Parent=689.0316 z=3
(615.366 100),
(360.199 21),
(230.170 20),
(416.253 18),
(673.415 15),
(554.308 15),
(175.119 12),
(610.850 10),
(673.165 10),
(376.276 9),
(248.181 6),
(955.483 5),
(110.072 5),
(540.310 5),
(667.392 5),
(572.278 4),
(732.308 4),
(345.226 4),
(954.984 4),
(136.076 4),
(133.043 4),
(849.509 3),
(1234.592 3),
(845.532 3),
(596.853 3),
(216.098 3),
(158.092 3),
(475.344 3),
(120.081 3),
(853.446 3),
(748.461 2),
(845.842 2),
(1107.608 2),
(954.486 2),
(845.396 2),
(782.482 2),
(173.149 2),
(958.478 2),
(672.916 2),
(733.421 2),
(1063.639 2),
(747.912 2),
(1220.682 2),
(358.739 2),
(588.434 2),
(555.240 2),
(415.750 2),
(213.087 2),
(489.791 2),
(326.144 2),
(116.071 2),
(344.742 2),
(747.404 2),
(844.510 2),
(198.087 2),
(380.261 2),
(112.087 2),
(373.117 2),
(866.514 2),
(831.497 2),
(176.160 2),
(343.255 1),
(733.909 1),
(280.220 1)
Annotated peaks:
360.199	y3
230.170	whole tag
416.253	b3^2
554.308	b5^2
175.119	y1
610.850	b6^2
667.392	b7^2
572.278	y5
732.308	y6
133.043	immonium C(cam)
1234.592	y10
158.092	y1-NH3
120.081	immonium F
853.446	b10^2
1107.608	b5
845.396	y7
958.478	y8
747.912	b8^2 M+1
1220.682	b6
358.739	b2^2
489.791	b4^2
747.404	b8^2
112.087	immonium R-NH3
373.117	int. C[Carbamidomethyl]PD
831.497	b3
Suggested sequence: [TMT6plex]-K[TMT6plex]EDFELLC[Carbamidomethyl]PDGQR (confident)
Theoretical neutral mass: 2064.0716 Da; Mass error: +0.7 ppm; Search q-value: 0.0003; Protein match: Serotransferrin (INHCA, A0A8C0TKF4); Taxon: Canis lupus; Observed mass: 2064.073 Da

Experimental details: Sample species: Canis lupus familiaris. CSF proteins (35 µg) reduced, alkylated, acetone-precipitated, trypsin-digested, TMT 10-plex labelled with pooled internal standard (131); nano-LC on 50 cm PepMap C18, 120 min gradient, Q Exactive Plus positive DDA Top8. Sample details: material: cerebrospinal fluid; multiplexed groups: intervertebral disc herniation and healthy control, with pooled internal standard. Digestion of the proteins employed trypsin. Spectra from Q Exactive Plus.